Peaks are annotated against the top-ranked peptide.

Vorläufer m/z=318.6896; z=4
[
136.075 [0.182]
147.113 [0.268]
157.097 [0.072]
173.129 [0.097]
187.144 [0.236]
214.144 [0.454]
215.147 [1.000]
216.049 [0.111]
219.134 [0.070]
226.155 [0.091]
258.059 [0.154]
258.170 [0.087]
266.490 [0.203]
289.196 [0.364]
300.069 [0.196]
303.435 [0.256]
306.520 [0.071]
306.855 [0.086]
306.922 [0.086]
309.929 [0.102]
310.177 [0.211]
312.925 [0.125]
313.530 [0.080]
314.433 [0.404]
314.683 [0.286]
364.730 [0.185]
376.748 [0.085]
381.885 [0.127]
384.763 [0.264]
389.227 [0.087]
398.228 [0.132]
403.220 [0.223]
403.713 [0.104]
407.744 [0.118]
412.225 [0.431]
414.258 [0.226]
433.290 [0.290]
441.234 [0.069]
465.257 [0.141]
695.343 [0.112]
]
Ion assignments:
147.11: y1
310.18: y2
407.74: y6^2
465.26: y7^2
381.89: y9^3
441.23: b4-NH3
314.43: precursor-NH3^4
136.08: immonium Y
314.68: precursor-NH3^4 M+1
Rank 1: KTIDKKTFYK (confidence 98%)
Calculated monoisotopic mass: 1270.7285 Da | Bond coverage: 5 of 9 | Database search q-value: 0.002 | From protein: Transcription initiation factor TFIID subunit 7 (TAF7, Q15545) | Measured neutral mass: 1270.729 Da | Order taken from the database: T2-I3, K5-F8

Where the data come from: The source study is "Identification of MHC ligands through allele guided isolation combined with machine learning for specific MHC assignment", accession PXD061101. The sample comes from Homo sapiens. There was no protease digestion in this experiment. Spectra from Q Exactive, fragmentation method HCD.